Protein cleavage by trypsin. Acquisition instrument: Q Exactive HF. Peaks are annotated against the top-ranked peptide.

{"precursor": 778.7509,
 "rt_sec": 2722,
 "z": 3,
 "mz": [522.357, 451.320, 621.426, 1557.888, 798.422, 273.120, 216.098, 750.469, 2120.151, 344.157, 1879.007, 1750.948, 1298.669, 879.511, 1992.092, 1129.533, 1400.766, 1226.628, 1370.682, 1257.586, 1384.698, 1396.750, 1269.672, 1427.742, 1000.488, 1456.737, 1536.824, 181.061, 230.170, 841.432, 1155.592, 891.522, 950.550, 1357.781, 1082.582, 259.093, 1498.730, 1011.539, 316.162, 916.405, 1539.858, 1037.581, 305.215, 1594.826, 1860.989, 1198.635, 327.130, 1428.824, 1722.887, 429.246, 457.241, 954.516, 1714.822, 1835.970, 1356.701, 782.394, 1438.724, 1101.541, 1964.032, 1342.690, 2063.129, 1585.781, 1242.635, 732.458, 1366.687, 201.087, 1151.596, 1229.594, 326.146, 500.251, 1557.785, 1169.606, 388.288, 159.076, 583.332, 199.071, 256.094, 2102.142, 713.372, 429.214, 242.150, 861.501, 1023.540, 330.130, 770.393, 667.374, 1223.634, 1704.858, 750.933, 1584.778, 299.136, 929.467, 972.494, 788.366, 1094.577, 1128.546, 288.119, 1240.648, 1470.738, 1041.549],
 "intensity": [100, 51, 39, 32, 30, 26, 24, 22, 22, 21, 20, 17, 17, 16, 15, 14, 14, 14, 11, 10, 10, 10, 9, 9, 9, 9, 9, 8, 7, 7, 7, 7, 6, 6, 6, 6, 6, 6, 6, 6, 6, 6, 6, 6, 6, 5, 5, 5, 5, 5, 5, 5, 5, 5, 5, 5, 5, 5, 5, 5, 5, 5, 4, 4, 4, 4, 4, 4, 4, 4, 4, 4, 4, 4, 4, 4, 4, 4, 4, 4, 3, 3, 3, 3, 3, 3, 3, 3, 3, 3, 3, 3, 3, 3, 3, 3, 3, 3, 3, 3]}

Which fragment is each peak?
ion	m/z
y2	522.357
y1	451.320
y3	621.426
b8	798.422
b3	273.120
b2	216.098
y4	750.469
b4	344.157
y5	879.511
b12	1226.628
b14	1384.698
y12	1536.824
b11	1155.592
y6	950.550
internal-EE	259.093
a4	316.162
y7	1037.581
intact tag	305.215
y15-17	1860.989
a12	1198.635
b4-17	327.130
a5	429.246
b5	457.241
a14	1356.701
b16+i	1585.781
y4-18	732.458
b14-18	1366.687
internal-AE	201.087
b4-18	326.146
internal-PPYAA	500.251
internal-AS	159.076
b2-17	199.071
b3-17	256.094
internal-PPYA	429.214
internal-IQ	242.150
y5-18	861.501
internal-AEE	330.130
b16	1584.778
internal-SAE	288.119

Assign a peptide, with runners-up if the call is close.
  SQGAIQGRPPYAASAEEVAK(tmtpro): confident

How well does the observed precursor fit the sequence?
Calculated m/z: 778.7506; error: +0.4 ppm.

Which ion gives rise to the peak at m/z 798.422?
The peak at m/z 798.422 belongs to b8, i.e. the first 8 residues (SQGAIQGR), charge 1+.

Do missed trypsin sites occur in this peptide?
None.